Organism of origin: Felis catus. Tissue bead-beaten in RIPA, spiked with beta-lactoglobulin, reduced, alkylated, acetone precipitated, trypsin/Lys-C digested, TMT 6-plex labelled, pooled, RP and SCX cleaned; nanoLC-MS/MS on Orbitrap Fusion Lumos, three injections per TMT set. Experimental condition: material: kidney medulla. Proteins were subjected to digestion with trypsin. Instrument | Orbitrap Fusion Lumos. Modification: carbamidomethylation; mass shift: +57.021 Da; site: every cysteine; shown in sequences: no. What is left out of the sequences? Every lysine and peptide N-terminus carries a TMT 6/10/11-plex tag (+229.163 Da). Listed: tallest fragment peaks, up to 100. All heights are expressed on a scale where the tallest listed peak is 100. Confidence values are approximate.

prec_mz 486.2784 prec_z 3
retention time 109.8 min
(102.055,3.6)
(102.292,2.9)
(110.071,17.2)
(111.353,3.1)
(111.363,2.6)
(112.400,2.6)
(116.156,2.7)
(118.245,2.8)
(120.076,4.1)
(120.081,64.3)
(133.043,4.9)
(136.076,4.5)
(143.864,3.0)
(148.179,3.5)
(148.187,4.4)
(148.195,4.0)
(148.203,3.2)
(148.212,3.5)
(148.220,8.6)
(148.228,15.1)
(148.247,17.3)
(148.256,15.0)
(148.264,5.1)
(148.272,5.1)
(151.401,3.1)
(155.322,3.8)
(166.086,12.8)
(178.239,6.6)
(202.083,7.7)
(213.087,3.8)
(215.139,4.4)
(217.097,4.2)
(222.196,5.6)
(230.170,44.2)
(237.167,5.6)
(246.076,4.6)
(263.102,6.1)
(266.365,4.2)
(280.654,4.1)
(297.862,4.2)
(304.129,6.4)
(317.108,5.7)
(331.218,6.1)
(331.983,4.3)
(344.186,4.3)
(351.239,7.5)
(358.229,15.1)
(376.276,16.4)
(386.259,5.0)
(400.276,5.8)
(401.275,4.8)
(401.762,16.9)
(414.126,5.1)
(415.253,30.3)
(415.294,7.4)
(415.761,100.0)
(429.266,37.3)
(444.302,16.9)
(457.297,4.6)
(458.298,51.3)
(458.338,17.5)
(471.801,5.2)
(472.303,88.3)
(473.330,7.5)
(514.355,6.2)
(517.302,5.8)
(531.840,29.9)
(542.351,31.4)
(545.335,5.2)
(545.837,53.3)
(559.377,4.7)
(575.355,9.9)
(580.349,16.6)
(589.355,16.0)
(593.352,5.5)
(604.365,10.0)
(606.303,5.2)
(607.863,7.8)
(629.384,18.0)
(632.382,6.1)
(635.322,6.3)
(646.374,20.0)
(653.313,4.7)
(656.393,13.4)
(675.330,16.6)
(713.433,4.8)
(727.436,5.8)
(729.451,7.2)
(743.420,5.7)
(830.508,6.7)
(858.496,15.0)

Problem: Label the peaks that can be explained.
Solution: {"166.09": "y1 +F", "351.24": "b2++ +KN", "830.51": "b3 +E", "415.76": "b3++", "472.30": "b4++ +L", "545.84": "b5++ +F", "589.36": "b6++ +S", "646.37": "b7++ +N", "263.10": "y2-NH3", "580.35": "b6-H2O++", "102.06": "immonium E", "120.08": "immonium F", "230.17": "whole tag"}

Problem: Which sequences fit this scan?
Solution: KNELFSNF [high]